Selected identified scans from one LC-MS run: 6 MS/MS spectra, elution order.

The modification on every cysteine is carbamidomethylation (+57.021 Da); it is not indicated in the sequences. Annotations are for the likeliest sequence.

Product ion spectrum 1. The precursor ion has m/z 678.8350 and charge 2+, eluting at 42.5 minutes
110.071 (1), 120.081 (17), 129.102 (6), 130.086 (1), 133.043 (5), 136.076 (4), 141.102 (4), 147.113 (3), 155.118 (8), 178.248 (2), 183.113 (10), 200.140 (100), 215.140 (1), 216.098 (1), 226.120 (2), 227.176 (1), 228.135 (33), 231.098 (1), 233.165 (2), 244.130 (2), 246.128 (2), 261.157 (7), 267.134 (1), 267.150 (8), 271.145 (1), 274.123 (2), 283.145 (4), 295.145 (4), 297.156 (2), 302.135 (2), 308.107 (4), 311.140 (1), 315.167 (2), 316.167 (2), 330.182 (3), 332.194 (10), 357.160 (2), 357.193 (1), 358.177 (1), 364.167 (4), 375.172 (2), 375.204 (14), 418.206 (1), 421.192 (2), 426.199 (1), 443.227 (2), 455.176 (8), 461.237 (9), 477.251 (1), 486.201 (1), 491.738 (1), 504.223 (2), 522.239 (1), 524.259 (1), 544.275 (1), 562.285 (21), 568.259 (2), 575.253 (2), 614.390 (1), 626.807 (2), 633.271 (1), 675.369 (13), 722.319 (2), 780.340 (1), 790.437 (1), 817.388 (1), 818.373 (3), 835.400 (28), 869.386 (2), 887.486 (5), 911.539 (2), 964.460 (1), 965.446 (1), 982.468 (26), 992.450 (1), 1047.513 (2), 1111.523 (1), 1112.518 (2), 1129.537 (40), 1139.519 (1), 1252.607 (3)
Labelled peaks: y1 +K (147.113); y2 +N (261.157); y3 +A (332.194); y4 +E (461.237); y5 +T (562.285); y6 +I (675.369); y7 +C (835.400); y7++ (418.206); y8 +F (982.468); y8++ (491.738); y9 +F (1129.537); b2 +NI (228.135); b3 +F (375.204); y1-H2O (129.102); y1-NH3 (130.086); y2-NH3 (244.130); y3-NH3 (315.167); y4-H2O (443.227); y5-H2O (544.275); y7-H2O (817.388); y7-NH3 (818.373); y8-H2O (964.460); y8-NH3 (965.446); y9-H2O (1111.523); y9-NH3 (1112.518); b3-H2O (357.193); b3-NH3 (358.177); a2 (200.140); internal IT (215.140); internal TE (231.098); internal CI-CO (246.128); internal FF-CO (267.150); internal CI (274.123); internal FF (295.145); internal TEA (302.135); internal FC (308.107); internal CIT-H2O (357.160); internal CIT (375.172); internal FCI (421.192); internal FFC (455.176); internal FCIT (522.239); internal IFFC (568.259); imm(F) (120.081); imm(C(cam)) (133.043)
Top hit: NIFFCITEANK, probability 99%
Mass error: +0.8 ppm

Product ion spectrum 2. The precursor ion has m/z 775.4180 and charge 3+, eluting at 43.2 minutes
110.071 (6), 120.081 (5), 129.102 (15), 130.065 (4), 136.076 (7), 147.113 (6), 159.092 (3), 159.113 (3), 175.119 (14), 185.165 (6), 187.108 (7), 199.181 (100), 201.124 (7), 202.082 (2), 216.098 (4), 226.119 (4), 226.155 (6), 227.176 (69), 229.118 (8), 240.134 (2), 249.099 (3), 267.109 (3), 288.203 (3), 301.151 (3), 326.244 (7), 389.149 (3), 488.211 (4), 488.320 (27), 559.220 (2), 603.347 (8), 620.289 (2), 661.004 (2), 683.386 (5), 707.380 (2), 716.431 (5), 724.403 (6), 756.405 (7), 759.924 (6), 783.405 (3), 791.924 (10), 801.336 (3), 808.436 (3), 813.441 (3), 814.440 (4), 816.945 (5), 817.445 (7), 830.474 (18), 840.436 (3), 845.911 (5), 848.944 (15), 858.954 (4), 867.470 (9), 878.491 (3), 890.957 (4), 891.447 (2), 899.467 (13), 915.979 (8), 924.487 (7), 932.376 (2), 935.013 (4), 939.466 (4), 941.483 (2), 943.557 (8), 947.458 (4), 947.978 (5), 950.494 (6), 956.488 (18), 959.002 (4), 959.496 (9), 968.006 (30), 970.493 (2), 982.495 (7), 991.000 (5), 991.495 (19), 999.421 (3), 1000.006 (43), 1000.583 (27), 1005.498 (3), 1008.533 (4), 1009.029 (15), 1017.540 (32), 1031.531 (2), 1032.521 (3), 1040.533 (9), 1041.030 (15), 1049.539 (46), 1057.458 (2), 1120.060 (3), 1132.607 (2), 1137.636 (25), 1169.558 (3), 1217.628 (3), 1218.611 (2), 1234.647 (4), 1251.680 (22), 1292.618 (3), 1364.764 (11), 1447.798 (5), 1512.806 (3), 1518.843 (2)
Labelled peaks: y1 +R (175.119); y2 +I (288.203); y4 +SI (488.320); y5 +D (603.347); y6 +L (716.431); y7 +N (830.474); y8 +I (943.557); y9 +G (1000.583); y10 +H (1137.636); y11 +N (1251.680); y12 +L (1364.764); y13++ +M[Oxidation] (756.405); y14++ +A (791.924); y15++ +N (848.944); y16++ +T (899.467); y17++ +N (956.488); y18++ +S (1000.006); y19++ +V (1049.539); b2 +LI (227.176); b3 +V (326.244); b8 (813.441); y11-NH3 (1234.647); y13-CH4SO (1447.798); y14-CH4SO (1518.843); y14-CH4SO++ (759.924); y14-NH3++ (783.405); y15-CH4SO++ (816.945); y15-NH3++ (840.436); y16-CH4SO++ (867.470); y16-NH3++ (890.957); y17-CH4SO++ (924.487); y17-NH3++ (947.978); y18-CH4SO++ (968.006); y18-H2O++ (991.000); y18-NH3++ (991.495); y19-CH4SO++ (1017.540); y19-H2O++ (1040.533); y19-NH3++ (1041.030); b7-H2O (724.403); a2 (199.181); internal VS-CO (159.113); internal VS (187.108); internal SI (201.124); internal SN (202.082); internal NT (216.098); internal LD (229.118); internal VSN (301.151); imm(H) (110.071); y15-CH4SO++ 13C (817.445)
Top hit: LIVSNTNAM[Oxidation]LNHGINLDSIIR, probability 99%
Mass error: +0.2 ppm

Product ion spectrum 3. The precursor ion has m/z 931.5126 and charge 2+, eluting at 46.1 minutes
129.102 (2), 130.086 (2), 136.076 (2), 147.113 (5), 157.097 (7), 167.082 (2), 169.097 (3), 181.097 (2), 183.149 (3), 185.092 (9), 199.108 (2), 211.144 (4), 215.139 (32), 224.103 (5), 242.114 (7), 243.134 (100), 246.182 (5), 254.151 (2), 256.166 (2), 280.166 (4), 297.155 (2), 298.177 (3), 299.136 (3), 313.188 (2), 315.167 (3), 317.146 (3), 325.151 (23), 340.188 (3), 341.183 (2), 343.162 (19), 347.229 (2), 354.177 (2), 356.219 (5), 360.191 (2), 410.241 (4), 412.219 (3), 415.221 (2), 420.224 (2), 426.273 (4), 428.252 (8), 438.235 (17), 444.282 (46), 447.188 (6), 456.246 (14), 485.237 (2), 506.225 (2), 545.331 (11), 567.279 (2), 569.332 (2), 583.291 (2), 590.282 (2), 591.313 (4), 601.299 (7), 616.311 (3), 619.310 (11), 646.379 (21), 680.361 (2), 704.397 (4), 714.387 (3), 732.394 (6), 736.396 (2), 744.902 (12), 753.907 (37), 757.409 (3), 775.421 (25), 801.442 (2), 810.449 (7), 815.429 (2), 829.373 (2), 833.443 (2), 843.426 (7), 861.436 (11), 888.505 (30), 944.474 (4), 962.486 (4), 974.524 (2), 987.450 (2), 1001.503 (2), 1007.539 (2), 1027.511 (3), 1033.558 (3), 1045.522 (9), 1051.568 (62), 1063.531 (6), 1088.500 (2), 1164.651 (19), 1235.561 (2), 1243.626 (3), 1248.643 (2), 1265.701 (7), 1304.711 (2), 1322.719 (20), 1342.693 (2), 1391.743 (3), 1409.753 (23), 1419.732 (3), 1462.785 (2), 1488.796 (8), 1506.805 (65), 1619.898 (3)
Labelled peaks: y1 +K (147.113); y2 +V (246.182); y3 +T (347.229); y4 +P (444.282); y5 +T (545.331); y6 +T (646.379); y7 +E (775.421); y8 +L (888.505); y9 +Y (1051.568); y10 +I (1164.651); y11 +T (1265.701); y12 +G (1322.719); y13 +S (1409.753); y14 +P (1506.805); y14++ (753.907); y15 +I (1619.898); y15++ (810.449); b2 +LE (243.134); b3 +I (356.219); b9 (974.524); y1-H2O (129.102); y1-NH3 (130.086); y4-H2O (426.273); y7-H2O (757.409); y9-H2O (1033.558); y12-H2O (1304.711); y13-H2O (1391.743); y14-H2O (1488.796); y14-H2O++ (744.902); y15-H2O++ (801.442); b7-H2O (680.361); a2 (215.139); internal PS-CO (157.097); internal PS-H2O (167.082); internal TP-H2O (181.097); internal IP-CO (183.149); internal PS (185.092); internal TP (199.108); internal IP (211.144); internal PSG-H2O (224.103); internal PSG (242.114); internal IPS-H2O (280.166); internal IPS (298.177); internal EIP (340.188); internal PSGT (343.162); internal PSGTI (456.246); internal PSGTIY (619.310); imm(Y) (136.076)
Top hit: LEIPSGTIYLETTPTVK, probability 99%
Mass error: +1.2 ppm

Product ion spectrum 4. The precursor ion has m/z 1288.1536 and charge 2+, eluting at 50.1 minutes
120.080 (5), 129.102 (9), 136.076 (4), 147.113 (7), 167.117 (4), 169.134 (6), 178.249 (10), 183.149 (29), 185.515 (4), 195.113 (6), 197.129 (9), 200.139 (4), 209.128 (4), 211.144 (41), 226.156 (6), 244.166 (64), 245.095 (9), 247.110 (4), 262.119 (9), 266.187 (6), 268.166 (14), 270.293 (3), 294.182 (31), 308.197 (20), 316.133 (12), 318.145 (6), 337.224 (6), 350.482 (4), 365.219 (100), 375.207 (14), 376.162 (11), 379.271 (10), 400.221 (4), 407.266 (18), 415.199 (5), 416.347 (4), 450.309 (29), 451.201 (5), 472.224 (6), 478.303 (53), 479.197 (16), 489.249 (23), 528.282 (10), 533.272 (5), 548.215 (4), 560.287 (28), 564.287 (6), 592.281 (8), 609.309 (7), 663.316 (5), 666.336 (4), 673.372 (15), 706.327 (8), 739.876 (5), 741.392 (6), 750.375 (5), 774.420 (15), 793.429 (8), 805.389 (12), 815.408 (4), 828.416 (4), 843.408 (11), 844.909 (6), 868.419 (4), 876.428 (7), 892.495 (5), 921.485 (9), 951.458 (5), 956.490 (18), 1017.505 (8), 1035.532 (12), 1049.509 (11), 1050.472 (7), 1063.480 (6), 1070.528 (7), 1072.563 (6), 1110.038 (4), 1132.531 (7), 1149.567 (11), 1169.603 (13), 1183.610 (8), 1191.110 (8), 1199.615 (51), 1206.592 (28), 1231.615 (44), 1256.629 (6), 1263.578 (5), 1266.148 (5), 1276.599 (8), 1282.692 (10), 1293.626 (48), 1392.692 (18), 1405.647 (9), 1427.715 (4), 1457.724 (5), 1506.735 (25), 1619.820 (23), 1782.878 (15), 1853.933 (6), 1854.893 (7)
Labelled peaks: y1 +K (147.113); y2 +P (244.166); y3 +M (375.207); y4 +N (489.249); y5 +A (560.287); y6 +L (673.372); y7 +T (774.420); y8 +F (921.485); y9 +N (1035.532); y10 +N (1149.567); y11 +G (1206.592); y12 +S (1293.626); y13 +V (1392.692); y14 +N (1506.735); y15 +L (1619.820); y16 +Y (1782.878); y17 +A (1853.933); y19++ +PM[Oxidation] (1049.509); y23++ (1231.615); b2 +IP (211.144); b3 +P (308.197); b4 +V (407.266); b5 +A (478.303); b8 +PM[Oxidation]A (793.429); b9 +Y (956.490); b11 +LN (1183.610); b12 +V (1282.692); y1-H2O (129.102); y2-H2O (226.156); y4-NH3 (472.224); y12-NH3 (1276.599); y19-CH4SO++ (1017.505); y23-CH4SO++ (1199.615); b9-CH4SO (892.495); a2 (183.149); a4 (379.271); a5 (450.309); internal PP-CO (167.117); internal PV-CO (169.134); internal PP (195.113); internal PV (197.129); internal PM[Oxidation] (245.095); internal NF (262.119); internal PVA (268.166); internal PPV (294.182); internal APM[Oxidation] (316.133); internal PPVA (365.219); internal NNF (376.162); internal TLAN (400.221); internal VAPM[Oxidation] (415.199); internal PM[Oxidation]AY (479.197); internal PM[Oxidation]AYL (592.281); internal PPVAPM[Oxidation] (609.309); internal PM[Oxidation]AYLN (706.327); imm(F) (120.080); imm(Y) (136.076)
Top hit: IPPVAPM[Oxidation]AYLNVSGNNFTLANMPK, probability 99%
Mass error: -1.9 ppm

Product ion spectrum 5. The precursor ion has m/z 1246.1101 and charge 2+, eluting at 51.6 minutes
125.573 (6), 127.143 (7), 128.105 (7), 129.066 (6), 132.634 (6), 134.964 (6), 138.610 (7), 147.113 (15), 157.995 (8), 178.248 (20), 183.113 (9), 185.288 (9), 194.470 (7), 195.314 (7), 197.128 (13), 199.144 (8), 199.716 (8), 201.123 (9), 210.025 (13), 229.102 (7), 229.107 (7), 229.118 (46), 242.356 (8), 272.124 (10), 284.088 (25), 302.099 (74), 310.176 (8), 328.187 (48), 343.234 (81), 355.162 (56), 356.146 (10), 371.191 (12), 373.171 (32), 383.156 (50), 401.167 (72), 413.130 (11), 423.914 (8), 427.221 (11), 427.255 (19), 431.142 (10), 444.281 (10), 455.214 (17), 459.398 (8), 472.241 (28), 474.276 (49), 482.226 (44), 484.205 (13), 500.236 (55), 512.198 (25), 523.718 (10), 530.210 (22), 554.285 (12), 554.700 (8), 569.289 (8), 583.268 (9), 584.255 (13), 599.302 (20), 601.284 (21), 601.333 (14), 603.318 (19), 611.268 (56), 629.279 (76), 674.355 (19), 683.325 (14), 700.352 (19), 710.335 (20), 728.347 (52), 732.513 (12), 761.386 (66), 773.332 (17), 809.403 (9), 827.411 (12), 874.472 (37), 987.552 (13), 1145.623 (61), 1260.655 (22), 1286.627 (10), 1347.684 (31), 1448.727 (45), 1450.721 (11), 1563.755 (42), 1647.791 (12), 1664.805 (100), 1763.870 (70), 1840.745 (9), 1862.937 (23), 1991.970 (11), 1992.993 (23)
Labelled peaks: y1 +K (147.113); y3 +PV (343.234); y4 +M (474.276); y5 +E (603.318); y6 +A (674.355); y7 +S (761.386); y8 +L (874.472); y9 +I (987.552); y11 +GT (1145.623); y12 +D (1260.655); y13 +S (1347.684); y14 +T (1448.727); y15 +D (1563.755); y16 +T (1664.805); y17 +V (1763.870); y18 +V (1862.937); y19 +E (1991.970); b3 +EGD (302.099); b4 +V (401.167); b5 +V (500.236); b6 +E (629.279); b7 +V (728.347); b8 +V (827.411); y16-NH3 (1647.791); b3-H2O (284.088); b4-H2O (383.156); b5-H2O (482.226); b6-H2O (611.268); b7-H2O (710.335); b8-H2O (809.403); a4 (373.171); a5 (472.241); a6 (601.284); a7 (700.352); internal VT-H2O (183.113); internal PV (197.128); internal VV (199.144); internal VT (201.123); internal MP (229.102); internal VE (229.118); internal GDV (272.124); internal VVE-H2O (310.176); internal VVE (328.187); internal GDVV (371.191); internal VVEV (427.255)
Top hit: EGDVVEVVTDTSDGTILSAEMPVK, probability 99%
Mass error: +0.4 ppm

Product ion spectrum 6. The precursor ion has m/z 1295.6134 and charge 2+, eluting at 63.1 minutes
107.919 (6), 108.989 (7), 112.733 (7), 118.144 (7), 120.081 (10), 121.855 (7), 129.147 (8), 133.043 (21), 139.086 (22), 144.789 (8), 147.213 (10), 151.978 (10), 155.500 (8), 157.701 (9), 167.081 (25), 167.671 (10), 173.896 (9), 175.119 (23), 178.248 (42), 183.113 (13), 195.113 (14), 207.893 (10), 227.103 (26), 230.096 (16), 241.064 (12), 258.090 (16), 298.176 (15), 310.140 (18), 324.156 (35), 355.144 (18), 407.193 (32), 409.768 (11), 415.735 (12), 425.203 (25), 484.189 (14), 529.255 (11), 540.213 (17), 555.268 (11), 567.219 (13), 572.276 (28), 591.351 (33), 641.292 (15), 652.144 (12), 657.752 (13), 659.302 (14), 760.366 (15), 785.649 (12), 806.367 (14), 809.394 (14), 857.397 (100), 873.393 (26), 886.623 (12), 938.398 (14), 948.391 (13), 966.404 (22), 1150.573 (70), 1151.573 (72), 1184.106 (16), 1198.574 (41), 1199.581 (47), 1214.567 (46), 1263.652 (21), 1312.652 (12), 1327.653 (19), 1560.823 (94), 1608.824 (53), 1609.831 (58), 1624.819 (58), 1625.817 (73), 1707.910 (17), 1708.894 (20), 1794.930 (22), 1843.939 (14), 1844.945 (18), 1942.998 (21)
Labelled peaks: y1 +R (175.119); y7 (857.397); y10 +PM[Oxidation]I (1214.567); y11 +L (1327.653); y14 +PSL (1624.819); b2 +CP (258.090); b3 +P (355.144); b4 +E (484.189); b8 (966.404); y10-CH4SO (1150.573); y11-CH4SO (1263.652); y14-CH4SO (1560.823); y16-CH4SO (1794.930); b5-H2O (567.219); b8-H2O (948.391); a1 (133.043); a2 (230.096); internal PSL (298.176); internal PPE (324.156); internal PPET (425.203); internal PPETFS (659.302); imm(F) (120.081); y10-CH4SO 13C (1151.573); y14 13C (1625.817)
Top hit: CPPETFSFPSLLPM[Oxidation]IPGMYAYR, probability 85% or CPPETFSFPSLLPMIPGM[Oxidation]YAYR, probability 5%
The site of the modification is ambiguous.
Mass error: +0.6 ppm

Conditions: Derived from Prevotella intermedia ATCC 25611 = DSM 20706. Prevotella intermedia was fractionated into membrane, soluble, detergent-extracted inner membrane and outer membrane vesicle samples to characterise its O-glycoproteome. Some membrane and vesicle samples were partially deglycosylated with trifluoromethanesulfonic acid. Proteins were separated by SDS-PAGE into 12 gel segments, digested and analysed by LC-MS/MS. Conditions of this sample: strain: ATCC 25611. Protease: trypsin. The data come from Orbitrap Fusion Lumos.